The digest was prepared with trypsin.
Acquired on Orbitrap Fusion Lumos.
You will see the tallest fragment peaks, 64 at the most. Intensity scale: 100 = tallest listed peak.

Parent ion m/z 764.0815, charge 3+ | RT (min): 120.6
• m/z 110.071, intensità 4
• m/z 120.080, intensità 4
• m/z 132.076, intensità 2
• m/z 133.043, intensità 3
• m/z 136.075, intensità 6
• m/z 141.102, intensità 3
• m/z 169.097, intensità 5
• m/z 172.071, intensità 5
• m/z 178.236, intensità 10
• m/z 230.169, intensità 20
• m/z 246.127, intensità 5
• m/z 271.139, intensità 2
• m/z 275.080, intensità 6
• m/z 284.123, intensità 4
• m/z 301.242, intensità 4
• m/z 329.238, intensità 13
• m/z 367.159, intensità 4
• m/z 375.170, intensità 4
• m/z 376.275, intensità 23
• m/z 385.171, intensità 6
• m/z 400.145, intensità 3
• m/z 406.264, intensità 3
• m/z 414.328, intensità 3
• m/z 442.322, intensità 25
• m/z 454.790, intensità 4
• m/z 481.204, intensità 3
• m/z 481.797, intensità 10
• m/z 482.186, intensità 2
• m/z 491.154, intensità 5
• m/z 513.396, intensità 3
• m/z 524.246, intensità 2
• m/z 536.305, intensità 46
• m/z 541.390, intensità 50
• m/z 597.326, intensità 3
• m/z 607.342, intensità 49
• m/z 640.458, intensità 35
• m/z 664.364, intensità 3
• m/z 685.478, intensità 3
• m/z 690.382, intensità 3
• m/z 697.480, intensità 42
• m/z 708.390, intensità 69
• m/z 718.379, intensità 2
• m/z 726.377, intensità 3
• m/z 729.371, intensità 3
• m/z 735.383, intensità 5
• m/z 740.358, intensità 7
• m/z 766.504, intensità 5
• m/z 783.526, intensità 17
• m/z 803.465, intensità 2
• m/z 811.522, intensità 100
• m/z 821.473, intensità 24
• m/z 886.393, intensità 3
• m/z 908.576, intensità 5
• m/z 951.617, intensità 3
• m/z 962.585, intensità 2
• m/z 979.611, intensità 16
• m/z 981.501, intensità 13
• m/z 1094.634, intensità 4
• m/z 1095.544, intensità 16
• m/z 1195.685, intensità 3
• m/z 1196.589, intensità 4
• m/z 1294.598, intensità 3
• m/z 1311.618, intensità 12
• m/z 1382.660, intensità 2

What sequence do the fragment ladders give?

For the precursor at m/z 764.0815 in charge state 3+, the neutral mass is 2289.223 Da.

y-ion ladder, read starting at the C-terminus, from H2O plus a proton (19.018):
y1 376.275: +357.257 = K(+229.16)
y2 536.305: +160.030 = C(+57.02)
y3 607.342: +71.037 = A
y4 708.390: +101.048 = T
y5 821.473: +113.083 = L/I
y6 981.501: +160.028 = C(+57.02)
y7 1095.544: +114.043 = N
y8 1196.589: +101.045 = T
y9 1311.618: +115.029 = a gap consistent with D
y10 1382.660: +71.042 = A
Delta (MH+ - last y): 907.57 = a gap that this step does not resolve

The b ladder begins at 1.007 (a proton) and is read from the N-terminus:
b1 329.238: +328.231 = V with the terminal +229.16
b2 442.322: +113.084 = L/I
b3 541.390: +99.068 = V
b4 640.458: +99.068 = V
b5 697.480: +57.022 = G
b6 811.522: +114.042 = N
b7 908.576: +97.054 = P
b8 979.611: +71.035 = A
b9 1094.634: +115.023 = a gap consistent with D
b10 1195.685: +101.051 = T

The steps fix (+229.16)-VLVVGNPA(115.023 Da)TNC(+57.02)LTAC(+57.02)K(+229.16), where a mass stands for residues that they leave open. L is written for L/I.

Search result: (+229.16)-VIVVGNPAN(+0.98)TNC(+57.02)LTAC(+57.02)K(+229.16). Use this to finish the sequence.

The gap of 115.023 is N(+0.98), calculated 115.027.
Its calculated mass is 2289.223 Da, and the precursor gives 2289.223.

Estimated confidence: 99%
Assignments:
Imm-C(cam)	133.043
internal PA-CO	141.102
internal PA	169.097
internal GN	172.071
intact tag	230.169
internal VGN	271.139
internal NC(+57.02)	275.080
internal PAN(+0.98)	284.123
a1	301.242
b1	329.238
internal C(+57.02)LT	375.170
y1	376.275
internal PAN(+0.98)T	385.171
a2	414.328
b2	442.322
internal N(+0.98)TNC(+57.02)	491.154
a3	513.396
y2	536.305
b3	541.390
y3	607.342
b4	640.458
y4-H2O	690.382
b5	697.480
y4	708.390
y11²⁺	740.358
a6	783.526
y5-H2O	803.465
b6	811.522
y5	821.473
b7	908.576
a8	951.617
b8-NH3	962.585
b8	979.611
y6	981.501
b9	1094.634
y7	1095.544
b10	1195.685
y8	1196.589
y9-NH3	1294.598
y9	1311.618
y10	1382.660